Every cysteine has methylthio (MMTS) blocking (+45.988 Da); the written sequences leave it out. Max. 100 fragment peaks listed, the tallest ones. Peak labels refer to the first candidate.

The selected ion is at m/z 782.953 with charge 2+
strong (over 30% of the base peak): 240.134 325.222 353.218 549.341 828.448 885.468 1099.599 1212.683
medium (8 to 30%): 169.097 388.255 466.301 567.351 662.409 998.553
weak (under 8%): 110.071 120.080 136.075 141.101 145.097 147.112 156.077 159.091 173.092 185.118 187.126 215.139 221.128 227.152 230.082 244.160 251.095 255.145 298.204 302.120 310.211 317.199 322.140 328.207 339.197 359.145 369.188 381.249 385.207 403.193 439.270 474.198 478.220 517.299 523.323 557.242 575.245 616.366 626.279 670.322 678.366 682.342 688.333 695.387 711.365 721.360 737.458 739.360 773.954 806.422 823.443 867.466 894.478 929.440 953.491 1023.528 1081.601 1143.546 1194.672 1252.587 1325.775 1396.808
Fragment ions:
| m/z | ion |
|---|---|
| 141.101 | a2 |
| 147.112 | y1 |
| 169.097 | b2 |
| 215.139 | internal LT |
| 240.134 | b3 |
| 325.222 | a4 |
| 353.218 | b4 |
| 388.255 | y4 |
| 466.301 | b5 |
| 517.299 | y5 |
| 549.341 | b6-H2O |
| 567.351 | b6 |
| 616.366 | y6 |
| 737.458 | b8 |
| 828.448 | y8 |
| 885.468 | y9 |
| 998.553 | y10 |
| 1099.599 | y11 |
| 1194.672 | y12-H2O |
| 1212.683 | y12 |
| 1325.775 | y13 |
| 1396.808 | y14 |
Peptide matches: {"[Delta:H(2)C(2)]-AAAILTLGPDVEAGLK": "90%"}
Theoretical neutral mass: 1563.8872 Da; Share of listed intensity explained: 80%; Bonds covered: 11 of 15; Source protein: Lipocln_cytosolic_FA-bd_dom domain-containing protein (HPBE_LOCUS12866, A0A183FWN1); Protein's organism: Heligmosomoides polygyrus; Measured neutral mass: 1563.891 Da

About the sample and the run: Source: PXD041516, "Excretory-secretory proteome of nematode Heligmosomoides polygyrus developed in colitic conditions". This sample is of Heligmosomoides polygyrus bakeri origin. Sample details: material: excretory-secretory products; time: L4 stage (6 days post infection). Digestion was done with trypsin. Spectrometer: LTQ Orbitrap Elite.